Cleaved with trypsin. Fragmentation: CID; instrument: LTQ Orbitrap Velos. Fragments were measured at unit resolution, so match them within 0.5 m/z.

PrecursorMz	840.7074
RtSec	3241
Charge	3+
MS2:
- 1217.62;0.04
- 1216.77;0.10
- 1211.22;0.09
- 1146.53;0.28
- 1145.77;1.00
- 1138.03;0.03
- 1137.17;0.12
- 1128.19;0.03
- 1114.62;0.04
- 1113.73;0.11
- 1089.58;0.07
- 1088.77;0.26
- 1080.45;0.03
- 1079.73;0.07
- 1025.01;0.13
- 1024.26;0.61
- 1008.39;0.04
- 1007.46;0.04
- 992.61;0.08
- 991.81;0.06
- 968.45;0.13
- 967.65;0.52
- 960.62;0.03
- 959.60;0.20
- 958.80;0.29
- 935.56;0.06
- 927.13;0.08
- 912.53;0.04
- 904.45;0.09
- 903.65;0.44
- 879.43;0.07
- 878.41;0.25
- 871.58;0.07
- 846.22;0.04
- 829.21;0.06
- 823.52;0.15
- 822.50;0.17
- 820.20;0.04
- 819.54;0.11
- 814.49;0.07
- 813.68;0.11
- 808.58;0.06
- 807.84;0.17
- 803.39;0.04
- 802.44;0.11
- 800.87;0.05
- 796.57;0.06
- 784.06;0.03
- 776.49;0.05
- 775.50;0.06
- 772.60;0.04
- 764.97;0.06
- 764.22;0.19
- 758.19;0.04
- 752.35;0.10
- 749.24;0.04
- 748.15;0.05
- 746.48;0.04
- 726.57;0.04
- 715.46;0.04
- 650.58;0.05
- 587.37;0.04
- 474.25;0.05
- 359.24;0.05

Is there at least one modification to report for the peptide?
Yes. Modification(s): oxidation on M8 and oxidation on M15.

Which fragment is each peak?
y7 912.53; y10^2 650.58; y12^2 772.60; y14^2 903.65; y15^2 967.65; y16^2 1024.26; y17^2 1088.77; y18^2 1145.77; y18^3 764.22; y19^2 1211.22; y19^3 807.84; b4 474.25; b5 587.37

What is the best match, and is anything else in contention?
VMNELQDM(ox)DESHYYM(ox)ITQLK, confident

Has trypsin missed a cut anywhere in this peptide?
None were missed.

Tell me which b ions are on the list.
b4 and b5.

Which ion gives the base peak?
The ion y18^2 gives the peak at m/z 1145.77; it corresponds to the last 18 residues (NELQDMDESHYYMITQLK), charge 2+.